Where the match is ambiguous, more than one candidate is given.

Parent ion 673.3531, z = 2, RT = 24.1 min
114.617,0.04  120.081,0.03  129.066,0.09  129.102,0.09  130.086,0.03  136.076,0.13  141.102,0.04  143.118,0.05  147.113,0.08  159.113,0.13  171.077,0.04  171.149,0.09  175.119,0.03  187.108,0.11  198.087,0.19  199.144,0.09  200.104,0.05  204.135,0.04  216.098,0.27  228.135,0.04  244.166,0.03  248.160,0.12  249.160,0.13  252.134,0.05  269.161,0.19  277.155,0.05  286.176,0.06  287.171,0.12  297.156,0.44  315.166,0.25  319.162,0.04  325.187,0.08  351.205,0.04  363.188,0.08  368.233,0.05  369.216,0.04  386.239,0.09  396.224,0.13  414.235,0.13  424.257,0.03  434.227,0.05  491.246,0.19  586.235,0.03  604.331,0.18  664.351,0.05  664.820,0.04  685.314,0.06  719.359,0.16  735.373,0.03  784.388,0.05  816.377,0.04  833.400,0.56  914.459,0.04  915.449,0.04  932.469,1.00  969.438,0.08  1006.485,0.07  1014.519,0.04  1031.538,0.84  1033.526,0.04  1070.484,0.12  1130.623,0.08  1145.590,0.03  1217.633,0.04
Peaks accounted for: y(1) +K at 147.113 | y(2) +T at 248.160 | y(3) +D at 363.188 | y(4) +A at 434.227 | y(5) +G at 491.246 | y(6) +L at 604.331 | y(7) +D at 719.359 | y(8) +N at 833.400 | y(9) +V at 932.469 | y(10) +V at 1031.538 | y(12) +SV at 1217.633 | b(2) +GA at 129.066 | b(3) +S at 216.098 | b(4) +V at 315.166 | b(5) +V at 414.235 | y(1)-18 at 129.102 | y(1)-17 at 130.086 | y(8)-17 at 816.377 | y(9)-18 at 914.459 | y(9)-17 at 915.449 | y(10)-17 at 1014.519 | b(3)-18 at 198.087 | b(4)-18 at 297.156 | b(5)-18 at 396.224 | a(4) at 287.171 | a(5) at 386.239 | precursor-18^2+ at 664.351 | internal SV-28 at 159.113 | internal VV-28 at 171.149 | internal SV at 187.108 | internal VV at 199.144 | internal SVV at 286.176
Leading candidate: GASVVVNDLGADTK
Reliability: very high, 99%
Modified residues: none
Formula: C56H96N16O22
Calculated monoisotopic mass: 1344.6885 Da
Precursor mass error: +2.3 ppm
Bond coverage: 12 of 13
Protein match: Peroxisomal multifunctional enzyme type 2 (hsd17b4, A0A2U9BSZ8)
Protein's organism: Scophthalmus maximus

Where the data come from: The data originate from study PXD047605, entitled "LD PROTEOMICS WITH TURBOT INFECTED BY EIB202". Sample species: Scophthalmus maximus. Experimental condition: material: liver lipid droplets; time: 48 hours post-injection; treatment: PBS injection (control). The peptides result from digestion with trypsin. Instrument: Q Exactive HF (fragmentation by HCD).